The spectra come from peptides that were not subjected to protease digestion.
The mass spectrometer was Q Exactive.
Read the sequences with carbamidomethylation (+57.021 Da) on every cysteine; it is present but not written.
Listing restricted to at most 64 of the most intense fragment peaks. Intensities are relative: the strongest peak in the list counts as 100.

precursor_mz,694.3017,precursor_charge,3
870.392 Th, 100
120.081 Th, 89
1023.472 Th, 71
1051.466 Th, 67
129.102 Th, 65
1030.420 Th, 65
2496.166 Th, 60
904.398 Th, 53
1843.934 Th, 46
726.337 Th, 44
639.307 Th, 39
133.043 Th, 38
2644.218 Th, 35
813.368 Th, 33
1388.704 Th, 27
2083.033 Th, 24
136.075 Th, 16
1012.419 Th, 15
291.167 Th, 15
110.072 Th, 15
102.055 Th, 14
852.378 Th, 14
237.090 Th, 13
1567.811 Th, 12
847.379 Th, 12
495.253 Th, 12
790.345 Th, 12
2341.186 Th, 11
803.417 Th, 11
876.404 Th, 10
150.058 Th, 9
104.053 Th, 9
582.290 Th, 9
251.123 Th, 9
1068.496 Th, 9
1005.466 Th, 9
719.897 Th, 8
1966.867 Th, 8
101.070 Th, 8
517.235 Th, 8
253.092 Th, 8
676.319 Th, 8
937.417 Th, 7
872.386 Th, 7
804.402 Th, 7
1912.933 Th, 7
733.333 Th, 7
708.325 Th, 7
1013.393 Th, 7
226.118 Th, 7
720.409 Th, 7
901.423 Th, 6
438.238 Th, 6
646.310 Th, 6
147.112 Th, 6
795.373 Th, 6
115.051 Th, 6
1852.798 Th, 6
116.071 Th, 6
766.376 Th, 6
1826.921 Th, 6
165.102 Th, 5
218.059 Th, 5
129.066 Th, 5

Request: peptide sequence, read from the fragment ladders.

The precursor, m/z 694.3017 with charge state 3+, has neutral mass 2079.883 Da.

y series, C-terminal end first, starting from the mass of water plus a proton (19.018):
y1 147.112: +128.094 = K
y3 291.167: +144.055 = possibly G + S (order not shown)
y4 438.238: +147.071 = F
y5 495.253: +57.015 = G
y6 582.290: +87.037 = S
y7 639.307: +57.017 = G
y8 726.337: +87.030 = S
y9 813.368: +87.031 = S
y10 870.392: +57.024 = G
y11 1030.420: +160.028 = C(+57.02)
y? 1852.798: +822.378 = a gap of unknown composition
Beyond the last y ion, up to the whole peptide (MH+): 228.09 = possibly D + L/I, or E + V, or M + P, or N + N (order not shown)

b fragments, read from the N-terminus, starting with one proton (1.007):
b? 115.051: +114.044 = a gap consistent with N, or G + G
b? 646.310: +531.259 = a gap of unknown composition
b? 733.333: +87.023 = S
b? 790.345: +57.012 = G
b? 847.379: +57.034 = G
b? 904.398: +57.019 = G
b? 1051.466: +147.068 = F

b 115.051 plus y 1852.798 differs from the neutral mass plus two protons by 114.05 = a gap consistent with N, or G + G
b 646.310 plus y 1852.798 differs from the neutral mass plus two protons by 417.21 = a gap of unknown composition

Putting the steps together: [gap 114.044][gap 114.05][gap 417.21]SGGGFCGSSGSGF[gap 144.055]K. This is not a full sequence.

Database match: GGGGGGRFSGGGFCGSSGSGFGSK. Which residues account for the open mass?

Gap 114.044 -> GG (114.043)
Gap 114.05 -> GG (114.043)
Gap 417.21 -> GGRF (417.212)
Gap 144.055 -> GS (144.053)
Peptide mass: 2079.882 Da (calculated).

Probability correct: 0.99
Peak labels: 115.051 is b2, 120.081 is immonium F, 129.102 is y1-H2O, 133.043 is immonium C(cam), 147.112 is y1, 218.059 is int(CG), 291.167 is y3, 438.238 is y4, 495.253 is y5, 517.235 is b13-H2O^2+, 582.290 is y6, 639.307 is y7, 646.310 is b8, 708.325 is y8-H2O, 726.337 is y8, 733.333 is b9, 790.345 is b10, 813.368 is y9, 847.379 is b11, 852.378 is y10-H2O, 870.392 is y10, 876.404 is a12, 904.398 is b12, 1013.393 is y11-NH3, 1023.472 is a13, 1030.420 is y11, 1051.466 is b13, 1852.798 is y20